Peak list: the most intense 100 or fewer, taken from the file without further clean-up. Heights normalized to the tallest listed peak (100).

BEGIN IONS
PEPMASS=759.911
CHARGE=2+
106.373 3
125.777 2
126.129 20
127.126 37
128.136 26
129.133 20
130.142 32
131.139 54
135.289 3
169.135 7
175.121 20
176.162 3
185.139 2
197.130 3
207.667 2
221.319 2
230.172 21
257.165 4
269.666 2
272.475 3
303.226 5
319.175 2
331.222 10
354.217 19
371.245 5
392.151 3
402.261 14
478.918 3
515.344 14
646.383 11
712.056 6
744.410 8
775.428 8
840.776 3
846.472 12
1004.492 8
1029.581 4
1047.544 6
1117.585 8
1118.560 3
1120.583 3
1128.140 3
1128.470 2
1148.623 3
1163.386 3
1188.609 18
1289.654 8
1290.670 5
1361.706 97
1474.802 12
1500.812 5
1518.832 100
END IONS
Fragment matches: 175.121 [y1]; 371.245 [y3]; 744.410 [y7]; 1004.492 [y9]; 1117.585 [y10]; 1188.609 [y11]; 331.222 [b1]; 402.261 [b2]; 515.344 [b3]; 646.383 [b4]; 775.428 [b5]; 846.472 [b6]; 1047.544 [b8]; 257.165 [y2-17]; 354.217 [y3-17]; 303.226 [a1]; 1518.832 [precursor]; 230.172 [whole tag]; 126.129 [reporter ion]; 127.126 [reporter ion]; 128.136 [reporter ion]; 129.133 [reporter ion]; 130.142 [reporter ion]; 131.139 [reporter ion]
Best match: [+229.1629]-TALMEANSTPVR (confidence 99%)
Calculated mass: 1517.8075 Da; Share of listed intensity explained: 71%; Bonds covered: 9 of 11; Source protein: Isoform 2 of Pleckstrin homology domain-containing family B member 1 (Plekhb1, Q9QYE9-2); Residues: 121-132; Taxon: Mus musculus

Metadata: The sample originates from Mus musculus. Conditions of this sample: material: brain myelin; mixed conditions: wild type and FA2H knockout at 6, 13 and 17 months. Protease for the digest: trypsin. Tandem mass spectra were obtained on LTQ Orbitrap Velos. Where isotope peaks gave a fragment's charge, it was converted to its singly charged m/z.